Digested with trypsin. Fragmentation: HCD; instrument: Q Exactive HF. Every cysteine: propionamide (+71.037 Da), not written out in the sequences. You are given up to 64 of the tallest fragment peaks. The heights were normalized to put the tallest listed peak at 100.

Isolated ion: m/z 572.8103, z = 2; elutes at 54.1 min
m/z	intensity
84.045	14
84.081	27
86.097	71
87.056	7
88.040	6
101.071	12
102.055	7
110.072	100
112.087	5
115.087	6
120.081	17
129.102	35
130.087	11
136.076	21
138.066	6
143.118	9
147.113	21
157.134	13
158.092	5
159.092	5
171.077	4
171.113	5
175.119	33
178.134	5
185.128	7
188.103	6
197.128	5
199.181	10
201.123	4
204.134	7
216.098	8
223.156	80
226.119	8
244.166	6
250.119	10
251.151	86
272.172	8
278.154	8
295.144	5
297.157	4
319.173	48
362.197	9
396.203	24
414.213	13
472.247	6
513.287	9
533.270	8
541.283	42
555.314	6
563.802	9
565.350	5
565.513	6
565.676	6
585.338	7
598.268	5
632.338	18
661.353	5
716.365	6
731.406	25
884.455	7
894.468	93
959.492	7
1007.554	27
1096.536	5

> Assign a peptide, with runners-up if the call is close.
HLYVVVDGSR (99%)

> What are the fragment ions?
110.07: imm H, 894.47: y8, 251.15: b2, 223.16: a2, 86.10: imm L/I, 319.17: y3, 175.12: y1, 1007.55: y9, 731.41: y7, 396.20: b3-H2O, 136.08: imm Y, 632.34: y6, 414.21: b3, 513.29: b4, 563.80: prec-H2O^2, 533.27: y5, 88.04: imm D, 112.09: imm R-NH3, 158.09: y1-NH3

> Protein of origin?
General transcription factor IIH subunit 2-like protein (GTF2H2C, Q6P1K8), residues 60 to 69; it is shared, with other genes numbering 1.

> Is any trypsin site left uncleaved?
Zero missed sites.

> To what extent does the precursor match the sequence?
The theoretical value, m/z 572.8091, yields a relative error of +2.1 ppm.

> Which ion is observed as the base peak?
That peak, m/z 110.072, is imm H: the immonium ion of histidine.